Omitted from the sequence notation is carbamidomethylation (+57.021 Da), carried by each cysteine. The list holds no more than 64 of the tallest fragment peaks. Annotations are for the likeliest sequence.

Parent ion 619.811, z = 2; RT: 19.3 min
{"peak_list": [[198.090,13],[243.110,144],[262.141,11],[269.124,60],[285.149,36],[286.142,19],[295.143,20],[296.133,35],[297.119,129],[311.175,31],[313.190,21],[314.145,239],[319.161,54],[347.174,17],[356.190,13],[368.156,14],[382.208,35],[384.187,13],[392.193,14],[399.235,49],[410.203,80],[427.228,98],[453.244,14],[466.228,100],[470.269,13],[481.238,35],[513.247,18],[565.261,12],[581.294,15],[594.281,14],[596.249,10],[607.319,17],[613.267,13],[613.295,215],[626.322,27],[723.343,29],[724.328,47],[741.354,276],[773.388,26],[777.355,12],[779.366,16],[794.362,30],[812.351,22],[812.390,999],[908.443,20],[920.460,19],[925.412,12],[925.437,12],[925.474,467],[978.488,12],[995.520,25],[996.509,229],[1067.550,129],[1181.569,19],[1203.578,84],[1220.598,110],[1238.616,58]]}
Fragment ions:
243.110 b3
262.141 y2
295.143 int(FF)
296.133 b4-H2O
297.119 b4-NH3
314.145 b4
319.161 y3
399.235 a5
410.203 b5-NH3
427.228 b5
466.228 y4
481.238 b6-NH3
613.295 y5
626.322 b7
723.343 y6-H2O
724.328 y6-NH3
741.354 y6
773.388 b8
812.390 y7
908.443 y8-NH3
920.460 b9
925.474 y8
996.509 y9
1067.550 y10
1238.616 p
Peptide candidates: {"GNAAIAQFFGDK": "99%"}
Mods: none
Theoretical neutral mass: 1237.6091 Da
Explained intensity: 82%
Bond coverage: 9 of 11
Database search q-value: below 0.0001
From protein: Alanine--tRNA ligase (alaS, B2UKT4)
Taxon: Akkermansia muciniphila
Observed mass: 1237.607 Da
Order not shown by the fragments: G1-N2, D11-K12

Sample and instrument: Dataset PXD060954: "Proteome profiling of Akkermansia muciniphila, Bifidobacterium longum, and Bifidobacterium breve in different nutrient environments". The specimen is from Akkermansia muciniphila ATCC BAA-835. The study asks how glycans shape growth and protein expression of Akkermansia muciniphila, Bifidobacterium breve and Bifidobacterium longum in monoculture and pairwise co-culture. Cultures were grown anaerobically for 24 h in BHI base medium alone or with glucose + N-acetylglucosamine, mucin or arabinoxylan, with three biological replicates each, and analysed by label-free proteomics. Sample conditions: strain: ATCC BAA-835; treatment: monoculture; medium: BHI base medium; material: cell pellet; time: 24 h. Cleaved with trypsin. Instrument used: timsTOF Pro.